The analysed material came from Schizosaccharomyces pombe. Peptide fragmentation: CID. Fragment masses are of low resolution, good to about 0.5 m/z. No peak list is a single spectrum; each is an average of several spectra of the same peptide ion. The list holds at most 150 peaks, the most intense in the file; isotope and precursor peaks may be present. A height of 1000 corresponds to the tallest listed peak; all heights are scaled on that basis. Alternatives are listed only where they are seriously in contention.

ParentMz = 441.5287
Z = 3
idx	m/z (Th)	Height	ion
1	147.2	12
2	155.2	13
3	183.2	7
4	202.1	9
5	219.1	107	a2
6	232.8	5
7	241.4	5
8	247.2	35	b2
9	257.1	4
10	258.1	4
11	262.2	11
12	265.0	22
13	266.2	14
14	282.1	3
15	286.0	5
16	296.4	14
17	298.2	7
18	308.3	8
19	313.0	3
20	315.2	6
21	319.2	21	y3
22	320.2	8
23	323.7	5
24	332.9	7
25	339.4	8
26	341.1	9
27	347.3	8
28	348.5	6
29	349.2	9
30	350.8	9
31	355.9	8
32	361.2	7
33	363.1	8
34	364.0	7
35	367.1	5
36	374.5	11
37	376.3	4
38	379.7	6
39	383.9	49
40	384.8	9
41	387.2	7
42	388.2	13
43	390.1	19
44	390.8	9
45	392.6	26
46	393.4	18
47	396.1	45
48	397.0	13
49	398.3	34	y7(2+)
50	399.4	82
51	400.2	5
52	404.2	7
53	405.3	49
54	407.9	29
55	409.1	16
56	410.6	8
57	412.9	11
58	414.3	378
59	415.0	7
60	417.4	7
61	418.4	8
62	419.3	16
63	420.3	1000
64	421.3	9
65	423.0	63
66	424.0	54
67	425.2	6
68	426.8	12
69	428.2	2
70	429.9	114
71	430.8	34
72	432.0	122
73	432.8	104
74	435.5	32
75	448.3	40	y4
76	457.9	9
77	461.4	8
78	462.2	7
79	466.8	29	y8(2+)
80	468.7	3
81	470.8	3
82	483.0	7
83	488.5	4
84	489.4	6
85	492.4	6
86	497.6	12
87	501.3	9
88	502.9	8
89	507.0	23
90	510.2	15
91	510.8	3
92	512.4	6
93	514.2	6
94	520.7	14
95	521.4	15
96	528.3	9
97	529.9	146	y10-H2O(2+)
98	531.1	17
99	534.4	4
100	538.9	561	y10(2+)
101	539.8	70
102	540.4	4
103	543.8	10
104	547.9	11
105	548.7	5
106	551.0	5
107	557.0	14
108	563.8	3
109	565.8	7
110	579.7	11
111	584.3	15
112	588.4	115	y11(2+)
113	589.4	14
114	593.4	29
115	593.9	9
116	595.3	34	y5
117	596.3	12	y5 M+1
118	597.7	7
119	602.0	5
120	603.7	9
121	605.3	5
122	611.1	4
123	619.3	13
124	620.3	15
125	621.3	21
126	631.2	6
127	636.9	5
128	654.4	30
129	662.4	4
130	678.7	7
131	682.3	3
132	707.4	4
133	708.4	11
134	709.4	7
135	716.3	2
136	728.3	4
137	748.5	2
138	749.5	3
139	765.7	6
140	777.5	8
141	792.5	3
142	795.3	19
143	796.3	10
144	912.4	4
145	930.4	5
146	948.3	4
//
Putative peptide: M(+15.99)VGSHSLM(+15.99)EGDK
Est. probability: 99%
PTMs: oxidation on M1 and oxidation on M8; Formula: C52H87N15O21S2; Monoisotopic mass: 1321.5642 Da; Matched intensity: 26%; Source protein: Fatty acid synthase subunit beta (fas1, Q9UUG0); Position in protein: 1368-1379; Order taken from the database: G3-S4, S6-L7, G10-K12